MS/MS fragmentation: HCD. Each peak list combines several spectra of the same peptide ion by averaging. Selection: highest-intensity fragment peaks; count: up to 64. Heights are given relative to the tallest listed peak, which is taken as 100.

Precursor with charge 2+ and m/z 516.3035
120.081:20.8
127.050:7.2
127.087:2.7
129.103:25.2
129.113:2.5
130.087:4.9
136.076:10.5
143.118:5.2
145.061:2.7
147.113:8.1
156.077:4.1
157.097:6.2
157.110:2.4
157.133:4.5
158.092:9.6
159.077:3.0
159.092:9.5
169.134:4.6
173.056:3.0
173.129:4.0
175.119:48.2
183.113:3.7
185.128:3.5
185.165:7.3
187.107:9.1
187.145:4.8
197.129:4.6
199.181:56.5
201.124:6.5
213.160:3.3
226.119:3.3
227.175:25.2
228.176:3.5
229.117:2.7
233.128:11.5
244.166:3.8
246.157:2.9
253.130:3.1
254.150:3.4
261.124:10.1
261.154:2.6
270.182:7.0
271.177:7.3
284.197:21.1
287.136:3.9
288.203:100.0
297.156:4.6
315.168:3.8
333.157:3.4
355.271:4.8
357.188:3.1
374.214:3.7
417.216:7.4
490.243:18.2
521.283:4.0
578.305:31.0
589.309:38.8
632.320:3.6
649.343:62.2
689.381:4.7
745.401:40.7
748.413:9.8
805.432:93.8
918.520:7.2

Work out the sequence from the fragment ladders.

A neutral mass of 1030.592 Da follows from the precursor at m/z 516.3035 with charge 2+.

y ions: C-terminus first, starting mass water plus a proton (19.018):
y1 175.119: +156.101 = R
y2 246.157: +71.038 = A
y3 374.214: +128.057 = Q
y4 521.283: +147.069 = F
y5 578.305: +57.022 = G
y6 649.343: +71.038 = A
y7 748.413: +99.070 = V
y8 805.432: +57.019 = G
y9 918.520: +113.088 = L/I
Gap from the last y ion to MH+: 113.08 = L/I

b ions, from the N-terminus, starting at a proton (1.007):
b2 227.175: +226.168 = tentatively L/I + L/I
b3 284.197: +57.022 = G

Match: LLGVAGFQAR, calculated mass 1030.592 Da. Caveat: nothing in these steps tells L from I.

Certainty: high
Peak identities: immonium F (120.081); internal GV-CO (129.103); immonium R (129.113); internal GV (157.097); y1-H2O (157.110); y1-NH3 (158.092); y1 (175.119); a2 (199.181); b2 (227.175); b2 iso1 (228.176); y2 (246.157); internal LGV (270.182); b3 (284.197); internal GFQ (333.157); y3-NH3 (357.188); y3 (374.214); y4 (521.283); y5 (578.305); y6-NH3 (632.320); y6 (649.343); y7 (748.413); y8 (805.432); y9 (918.520)